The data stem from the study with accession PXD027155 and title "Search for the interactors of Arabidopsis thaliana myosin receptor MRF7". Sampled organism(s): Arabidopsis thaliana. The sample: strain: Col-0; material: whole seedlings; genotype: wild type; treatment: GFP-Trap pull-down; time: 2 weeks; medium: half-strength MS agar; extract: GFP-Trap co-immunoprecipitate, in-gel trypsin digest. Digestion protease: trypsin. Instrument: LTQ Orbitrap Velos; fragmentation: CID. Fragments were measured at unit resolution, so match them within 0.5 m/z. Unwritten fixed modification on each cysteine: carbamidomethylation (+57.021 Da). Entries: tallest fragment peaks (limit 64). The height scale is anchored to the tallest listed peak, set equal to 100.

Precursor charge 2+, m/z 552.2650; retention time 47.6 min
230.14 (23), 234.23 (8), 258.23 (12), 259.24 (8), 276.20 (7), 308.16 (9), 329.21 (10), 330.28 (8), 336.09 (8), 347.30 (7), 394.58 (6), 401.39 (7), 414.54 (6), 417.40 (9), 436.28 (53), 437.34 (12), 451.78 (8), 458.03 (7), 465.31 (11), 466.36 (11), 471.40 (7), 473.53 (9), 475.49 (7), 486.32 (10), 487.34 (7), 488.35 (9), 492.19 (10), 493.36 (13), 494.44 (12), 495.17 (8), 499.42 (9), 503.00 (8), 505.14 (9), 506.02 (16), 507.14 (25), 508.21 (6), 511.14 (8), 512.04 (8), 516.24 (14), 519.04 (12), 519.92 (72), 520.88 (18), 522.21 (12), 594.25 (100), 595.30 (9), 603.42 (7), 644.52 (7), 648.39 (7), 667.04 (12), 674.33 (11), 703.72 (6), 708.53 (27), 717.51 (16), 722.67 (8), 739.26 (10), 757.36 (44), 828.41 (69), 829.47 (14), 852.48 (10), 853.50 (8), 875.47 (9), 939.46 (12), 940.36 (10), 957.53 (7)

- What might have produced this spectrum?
  QFAYSCISK - 99%

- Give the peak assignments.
  m/z 234.23: y2
m/z 258.23: b2-H2O
m/z 276.20: b2
m/z 329.21: b3-H2O or y3-H2O
m/z 488.35: y8++
m/z 492.19: b4-H2O
m/z 507.14: y4
m/z 508.21: y4 M+1
m/z 594.25: y5
m/z 595.30: y5 M+1
m/z 739.26: b6-H2O
m/z 757.36: y6
m/z 828.41: y7
m/z 829.47: y7 M+1
m/z 852.48: b7-H2O
m/z 939.46: b8-H2O

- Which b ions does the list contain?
  b2.